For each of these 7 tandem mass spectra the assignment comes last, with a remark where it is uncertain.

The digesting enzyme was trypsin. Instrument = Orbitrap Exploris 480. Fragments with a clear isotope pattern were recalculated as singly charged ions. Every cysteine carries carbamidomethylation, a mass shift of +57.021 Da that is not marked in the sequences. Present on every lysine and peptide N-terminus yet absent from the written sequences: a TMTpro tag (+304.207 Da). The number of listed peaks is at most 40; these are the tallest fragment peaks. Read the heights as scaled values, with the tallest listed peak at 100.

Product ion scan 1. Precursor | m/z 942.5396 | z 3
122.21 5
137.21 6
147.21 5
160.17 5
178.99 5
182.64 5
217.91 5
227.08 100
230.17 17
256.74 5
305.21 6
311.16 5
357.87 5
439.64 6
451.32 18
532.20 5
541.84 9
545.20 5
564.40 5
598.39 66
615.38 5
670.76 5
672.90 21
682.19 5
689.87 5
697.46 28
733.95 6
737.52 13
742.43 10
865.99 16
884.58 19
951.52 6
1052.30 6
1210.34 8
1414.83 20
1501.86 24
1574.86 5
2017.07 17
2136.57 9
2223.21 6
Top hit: KFPTFNASLDGDNLVFK
Certainty: firm
Precursor error: +0.9 ppm | Share of listed intensity explained: 43% | Measured neutral mass: 2824.597 Da
Identified fragments: 598.39: y2 | 697.46: y3 | 1501.86: b8 | 1414.83: b7 | 884.58: b2 | 451.32: y1 | 737.52: b1 | 742.43: b8-H2O++ | 541.84: b4++ | 305.21: tag ion | 951.52: b12++ | 615.38: b5++

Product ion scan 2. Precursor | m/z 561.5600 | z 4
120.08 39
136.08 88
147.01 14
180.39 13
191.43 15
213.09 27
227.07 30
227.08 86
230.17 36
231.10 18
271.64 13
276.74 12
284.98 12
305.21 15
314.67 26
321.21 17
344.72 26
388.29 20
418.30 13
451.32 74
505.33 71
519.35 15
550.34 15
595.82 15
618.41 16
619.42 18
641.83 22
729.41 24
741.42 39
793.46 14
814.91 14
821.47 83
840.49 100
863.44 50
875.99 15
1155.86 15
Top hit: EHGLVIFADEVYDK
Certainty: good
Precursor error: -1.0 ppm | Share of listed intensity explained: 36% | Measured neutral mass: 2242.211 Da
Identified fragments: 840.49: b5 | 136.08: imm. Y | 451.32: y1 | 120.08: imm. F | 741.42: b4 | 314.67: b3++ | 729.41: y3 | 305.21: tag ion

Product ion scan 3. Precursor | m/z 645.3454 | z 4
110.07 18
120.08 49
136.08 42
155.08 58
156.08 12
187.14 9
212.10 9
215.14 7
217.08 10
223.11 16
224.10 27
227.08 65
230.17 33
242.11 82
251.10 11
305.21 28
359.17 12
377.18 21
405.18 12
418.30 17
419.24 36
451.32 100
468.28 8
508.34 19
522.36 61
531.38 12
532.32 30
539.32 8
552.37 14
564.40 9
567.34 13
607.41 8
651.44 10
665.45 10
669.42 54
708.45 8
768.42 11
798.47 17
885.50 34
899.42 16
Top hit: FSQTFSTADDNQPAVTIK
Certainty: good
Precursor error: -1.8 ppm | Share of listed intensity explained: 21% | Measured neutral mass: 2577.352 Da
Identified fragments: 451.32: y1 | 120.08: imm. F | 305.21: tag ion | 768.42: b4 | 665.45: y3 | 564.40: y2 | 539.32: b2

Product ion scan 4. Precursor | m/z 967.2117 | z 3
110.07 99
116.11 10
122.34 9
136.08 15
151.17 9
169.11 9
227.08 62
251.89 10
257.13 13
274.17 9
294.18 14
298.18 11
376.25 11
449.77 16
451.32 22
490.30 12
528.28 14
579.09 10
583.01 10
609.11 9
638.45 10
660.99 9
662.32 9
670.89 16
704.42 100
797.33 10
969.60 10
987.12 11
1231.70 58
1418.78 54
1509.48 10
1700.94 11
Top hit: ALGGTPPVYAHLPTVLNEQGEK
Certainty: tentative
Measured neutral mass: 2898.613 Da
Identified fragments: 704.42: b5 | 110.07: imm. H | 1231.70: b10 | 1418.78: y10 | 451.32: y1 | 136.08: imm. Y | 528.28: int. PPVYA | 294.18: int. PPV | 298.18: int. PTV | 376.25: b1

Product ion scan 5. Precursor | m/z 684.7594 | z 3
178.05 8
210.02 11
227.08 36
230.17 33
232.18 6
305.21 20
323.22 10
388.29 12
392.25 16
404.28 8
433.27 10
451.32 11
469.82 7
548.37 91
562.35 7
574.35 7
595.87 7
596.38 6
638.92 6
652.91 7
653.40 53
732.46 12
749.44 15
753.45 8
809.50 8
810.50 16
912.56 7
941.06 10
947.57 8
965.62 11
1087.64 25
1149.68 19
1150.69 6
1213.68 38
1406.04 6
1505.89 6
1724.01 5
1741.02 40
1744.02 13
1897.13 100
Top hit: VEKPAGISNPK
Certainty: firm
Precursor error: +0.2 ppm | Share of listed intensity explained: 26% | Measured neutral mass: 2051.256 Da
Identified fragments: 548.37: y2 | 1087.64: y8 | 305.21: tag ion | 749.44: y4 | 965.62: b3 | 451.32: y1 | 404.28: b1 | 595.87: b6++

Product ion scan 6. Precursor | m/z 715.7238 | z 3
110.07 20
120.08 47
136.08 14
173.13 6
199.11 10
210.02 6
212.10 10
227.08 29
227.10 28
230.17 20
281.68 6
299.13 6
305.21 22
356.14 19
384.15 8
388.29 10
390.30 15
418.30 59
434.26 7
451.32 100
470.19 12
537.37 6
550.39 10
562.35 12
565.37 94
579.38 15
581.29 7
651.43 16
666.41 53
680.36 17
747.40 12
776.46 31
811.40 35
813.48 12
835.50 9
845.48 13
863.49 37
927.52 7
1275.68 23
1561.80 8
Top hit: IFPNSPEENFSQK
Certainty: firm
Precursor error: +4.5 ppm | Share of listed intensity explained: 72% | Measured neutral mass: 2144.150 Da
Identified fragments: 451.32: y1 | 565.37: b2 | 418.30: b1 | 666.41: y3 | 120.08: imm. F | 863.49: b5 | 776.46: b4 | 227.10: int. PE | 305.21: tag ion | 356.14: int. PEE | 390.30: a1 | 579.38: y2 | 845.48: b5-H2O | 813.48: y4 | 562.35: y2-NH3 | 470.19: int. PEEN | 199.11: int. PE-CO | 212.10: int. PN | 835.50: a5 | 927.52: y5 | 537.37: a2 | 281.68: y2-NH3++ | 299.13: int. PNS

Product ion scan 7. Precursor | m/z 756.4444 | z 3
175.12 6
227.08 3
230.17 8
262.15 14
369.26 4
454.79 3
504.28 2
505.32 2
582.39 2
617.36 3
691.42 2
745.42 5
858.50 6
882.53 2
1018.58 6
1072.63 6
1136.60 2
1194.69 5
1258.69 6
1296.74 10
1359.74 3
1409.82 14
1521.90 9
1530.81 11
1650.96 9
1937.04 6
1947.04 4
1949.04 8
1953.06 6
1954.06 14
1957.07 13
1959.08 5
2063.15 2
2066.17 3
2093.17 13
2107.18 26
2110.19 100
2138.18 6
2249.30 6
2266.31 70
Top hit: KGNTGETLLQLLESR
Certainty: firm
Precursor error: -1.2 ppm | Share of listed intensity explained: 25% | Measured neutral mass: 2266.311 Da
Identified fragments: 1409.82: b8 | 262.15: y2 | 1530.81: y14 | 1296.74: b7 | 1650.96: b10 | 1258.69: y11 | 858.50: y7 | 175.12: y1 | 1072.63: y9 | 745.42: y6 | 369.26: b1++ | 1359.74: y12 | 617.36: y5 | 454.79: b3++ | 882.53: b11++ | 504.28: y4 | 505.32: b4++